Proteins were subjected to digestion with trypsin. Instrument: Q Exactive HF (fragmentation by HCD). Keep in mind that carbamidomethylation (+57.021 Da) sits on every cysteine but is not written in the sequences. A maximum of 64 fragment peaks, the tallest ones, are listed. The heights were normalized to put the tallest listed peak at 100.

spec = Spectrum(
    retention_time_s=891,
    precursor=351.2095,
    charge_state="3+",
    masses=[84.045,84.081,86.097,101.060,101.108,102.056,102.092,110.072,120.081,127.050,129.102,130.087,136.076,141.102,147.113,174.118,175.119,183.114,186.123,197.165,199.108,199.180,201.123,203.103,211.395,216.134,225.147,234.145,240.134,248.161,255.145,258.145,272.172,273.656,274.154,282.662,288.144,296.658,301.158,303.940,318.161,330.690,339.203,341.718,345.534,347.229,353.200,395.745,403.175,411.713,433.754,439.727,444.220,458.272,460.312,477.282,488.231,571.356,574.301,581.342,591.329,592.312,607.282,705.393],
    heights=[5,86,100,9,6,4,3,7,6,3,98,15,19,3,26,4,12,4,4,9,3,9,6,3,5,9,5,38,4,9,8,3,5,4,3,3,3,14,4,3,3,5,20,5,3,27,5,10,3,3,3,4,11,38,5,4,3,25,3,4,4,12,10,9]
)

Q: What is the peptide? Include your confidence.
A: GKKYDIISK
Confidence: 0.99

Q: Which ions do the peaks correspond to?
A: y1 +K at 147.113, y2 +S at 234.145, y3 +I at 347.229, y3++ at 174.118, y4 +I at 460.312, y7++ +KYD at 433.754, b2 +GK at 186.123, b4 +KY at 477.282, b5 +D at 592.312, b5++ at 296.658, b6 +I at 705.393, b6++ at 353.200, y1-H2O at 129.102, y1-NH3 at 130.087, y2-H2O at 216.134, b5-H2O at 574.301, b5-NH3++ at 288.144, p-NH3+++ at 345.534, imm. K-NH3 at 84.081, imm. L/I at 86.097, imm. K at 101.108, imm. Y at 136.076

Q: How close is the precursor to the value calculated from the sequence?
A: theoretical_mz=351.2097; error=-0.6 ppm.

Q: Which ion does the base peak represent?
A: It is imm. L/I at m/z 86.097: the immonium ion of leucine or isoleucine.

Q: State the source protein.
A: Titin (Ttn, A2ASS6), residues 14205 to 14213.